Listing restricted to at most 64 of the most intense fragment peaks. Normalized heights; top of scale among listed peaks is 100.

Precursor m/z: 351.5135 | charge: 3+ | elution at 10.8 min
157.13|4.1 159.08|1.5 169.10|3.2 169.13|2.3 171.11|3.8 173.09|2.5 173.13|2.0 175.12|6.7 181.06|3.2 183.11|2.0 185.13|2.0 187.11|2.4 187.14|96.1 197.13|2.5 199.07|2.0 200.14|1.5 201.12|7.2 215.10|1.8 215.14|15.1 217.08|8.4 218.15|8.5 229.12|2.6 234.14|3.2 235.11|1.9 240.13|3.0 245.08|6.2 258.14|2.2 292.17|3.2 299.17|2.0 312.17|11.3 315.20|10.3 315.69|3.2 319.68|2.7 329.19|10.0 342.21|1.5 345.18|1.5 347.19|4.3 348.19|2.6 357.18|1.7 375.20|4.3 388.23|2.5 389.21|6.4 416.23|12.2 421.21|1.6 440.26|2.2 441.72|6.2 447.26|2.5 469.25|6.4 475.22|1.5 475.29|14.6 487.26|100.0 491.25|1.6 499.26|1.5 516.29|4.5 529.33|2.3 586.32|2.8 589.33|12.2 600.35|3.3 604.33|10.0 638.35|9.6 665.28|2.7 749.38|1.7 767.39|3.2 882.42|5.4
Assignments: 218.15 (y2 +AK), 347.19 (y3 +E), 475.29 (y4 +K), 638.35 (y5 +Y), 319.68 (y5 2+), 767.39 (y6 +E), 882.42 (y7 +D), 441.72 (y7 2+), 491.25 (y8 2+ +V), 171.11 (b2 +AV), 200.14 (y2-H2O), 201.12 (y2-NH3), 749.38 (y6-H2O), 375.20 (y6-H2O 2+), 258.14 (a3)
First choice: AVDEYKEAK [very high]
Mods: none | Calculated mass: 1051.5186 Da | Precursor mass error: +0.1 ppm | Share of listed intensity explained: 16% | Bond coverage: 7 of 8 | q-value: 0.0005 | Observed mass: 1051.519 Da

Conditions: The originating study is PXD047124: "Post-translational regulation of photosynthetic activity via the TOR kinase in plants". Sample origin: Nicotiana benthamiana. Sample conditions: material: leaf. The proteins had been digested by trypsin. Which instrument and fragmentation? Q Exactive and HCD.